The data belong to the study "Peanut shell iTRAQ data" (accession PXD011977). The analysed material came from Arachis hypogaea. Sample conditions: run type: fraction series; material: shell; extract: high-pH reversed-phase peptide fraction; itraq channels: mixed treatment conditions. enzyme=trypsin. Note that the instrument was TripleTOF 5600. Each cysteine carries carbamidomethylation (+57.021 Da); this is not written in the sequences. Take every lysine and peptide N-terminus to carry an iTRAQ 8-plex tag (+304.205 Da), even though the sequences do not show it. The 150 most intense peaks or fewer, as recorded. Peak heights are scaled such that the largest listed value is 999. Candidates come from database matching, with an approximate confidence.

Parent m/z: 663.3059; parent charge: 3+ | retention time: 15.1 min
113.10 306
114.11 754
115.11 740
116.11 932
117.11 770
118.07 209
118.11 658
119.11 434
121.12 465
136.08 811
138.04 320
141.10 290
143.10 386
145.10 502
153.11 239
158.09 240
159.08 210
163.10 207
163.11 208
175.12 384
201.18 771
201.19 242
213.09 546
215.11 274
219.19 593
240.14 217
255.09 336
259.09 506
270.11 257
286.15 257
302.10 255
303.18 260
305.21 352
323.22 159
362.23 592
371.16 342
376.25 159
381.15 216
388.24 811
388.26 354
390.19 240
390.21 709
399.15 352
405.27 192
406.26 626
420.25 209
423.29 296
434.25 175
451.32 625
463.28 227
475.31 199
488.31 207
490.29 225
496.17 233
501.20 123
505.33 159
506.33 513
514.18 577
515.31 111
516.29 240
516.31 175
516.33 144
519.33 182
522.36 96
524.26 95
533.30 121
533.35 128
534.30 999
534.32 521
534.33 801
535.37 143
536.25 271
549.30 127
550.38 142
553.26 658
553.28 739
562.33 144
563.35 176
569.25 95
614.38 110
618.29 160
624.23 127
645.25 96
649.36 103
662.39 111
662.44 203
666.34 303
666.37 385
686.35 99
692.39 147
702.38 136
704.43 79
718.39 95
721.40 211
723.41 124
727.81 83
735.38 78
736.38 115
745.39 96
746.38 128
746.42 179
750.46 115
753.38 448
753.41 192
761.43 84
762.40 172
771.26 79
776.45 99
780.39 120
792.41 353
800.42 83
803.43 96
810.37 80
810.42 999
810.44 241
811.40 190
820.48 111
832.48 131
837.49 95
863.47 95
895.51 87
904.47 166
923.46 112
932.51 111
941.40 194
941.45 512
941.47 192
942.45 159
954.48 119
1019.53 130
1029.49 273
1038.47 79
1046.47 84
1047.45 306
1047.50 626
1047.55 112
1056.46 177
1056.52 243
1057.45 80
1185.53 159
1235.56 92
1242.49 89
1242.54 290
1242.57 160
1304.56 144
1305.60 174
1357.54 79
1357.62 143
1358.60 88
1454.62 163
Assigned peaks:
y8: 810.42
tag reporter: 116.11
Y immonium: 136.08
tag reporter: 117.11
tag reporter: 114.11
tag reporter: 115.11
y5: 553.28
y4: 390.21
tag reporter: 118.11
b1: 406.26
b7: 1047.50
b2: 534.32
a2: 506.33
y9: 941.45
tag reporter: 121.12
y7: 753.38
tag reporter: 119.11
y6: 666.37
y1: 175.12
y8-H2O: 792.41
int PN[+0.9840]GE: 399.15
tag reporter: 113.10
y12: 1242.54
y2-NH3: 215.11
b7-H2O: 1029.49
y5-NH3: 536.25
y3: 303.18
y3-NH3: 286.15
int N[+0.9840]GE: 302.10
y1-NH3: 158.09
b4: 746.42
y10: 1056.46
b2-H2O: 516.31
y14: 1454.62
y9+i: 942.45
y11: 1185.53
b10-H2O: 1304.56
y9-H2O: 923.46
b5: 803.43
b9: 1235.56
y14²⁺: 727.81
y10-H2O: 1038.47
y7-H2O: 735.38
First choice: TQPN[+0.9840]GEDMGSLYSAGR, probability 0.95
Formula: C75[13C]7H130N23[15N]O31S | Monoisotopic mass: 1986.9260 Da | Share of listed intensity explained: 41% | Cleavages seen: 13 of 15 | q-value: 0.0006